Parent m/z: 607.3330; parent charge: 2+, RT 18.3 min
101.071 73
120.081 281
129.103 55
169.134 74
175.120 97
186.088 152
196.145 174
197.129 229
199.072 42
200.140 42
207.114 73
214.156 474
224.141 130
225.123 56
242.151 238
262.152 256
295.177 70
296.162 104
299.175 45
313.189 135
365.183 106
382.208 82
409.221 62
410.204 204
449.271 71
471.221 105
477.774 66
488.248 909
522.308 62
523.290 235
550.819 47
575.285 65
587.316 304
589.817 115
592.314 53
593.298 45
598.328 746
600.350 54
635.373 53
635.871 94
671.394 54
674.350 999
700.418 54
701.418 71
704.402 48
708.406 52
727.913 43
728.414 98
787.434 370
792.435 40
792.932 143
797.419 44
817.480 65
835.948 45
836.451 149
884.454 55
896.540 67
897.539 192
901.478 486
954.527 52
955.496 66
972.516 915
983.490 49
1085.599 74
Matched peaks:
175.12 y1+ +R
262.15 y2+ +S
488.25 y4+ +PE
587.32 y5+ +V
674.35 y6+ +S
787.43 y7+ +L
901.48 y8+ +N
972.52 y9+ +A
1085.60 y10+ +L
242.15 b2+ +QL
313.19 b3+ +A
471.22 y4-NH3+
884.45 y8-NH3+
955.50 y9-NH3+
224.14 b2-H2O+
225.12 b2-NH3+
295.18 b3-H2O+
296.16 b3-NH3+
409.22 b4-H2O+
410.20 b4-NH3+
522.31 b5-H2O+
523.29 b5-NH3+
708.41 b7-H2O+
101.07 a1+
214.16 a2+
598.33 parent-H2O++
169.13 internal-VP-CO
186.09 internal-AN
197.13 internal-VP
299.18 internal-LAN
Assignment: QLANLSVPESR
Match probability: 99%
Modifications: none
Formula: C51H88N16O18
Monoisotopic mass: 1212.6463 Da
Precursor mass error: +4.3 ppm
Share of listed intensity explained: 74%
Cleavages seen: 9 of 10
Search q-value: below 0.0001
From protein: Ribosome-recycling factor (frr, A0A8S0WHA8)
Location: 53-63
Protein's organism: Acididesulfobacillus acetoxydans

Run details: The sample is from Acididesulfobacillus acetoxydans. Conditions of this sample: strain: DSM 29876; material: cells; medium: anoxic basal medium with glycerol and yeast extract; time: mid-exponential phase; treatment: nitrate as electron acceptor (20 mM nitrate). For digestion, trypsin was used. The instrument was Orbitrap Exploris 480, and the fragmentation method was HCD.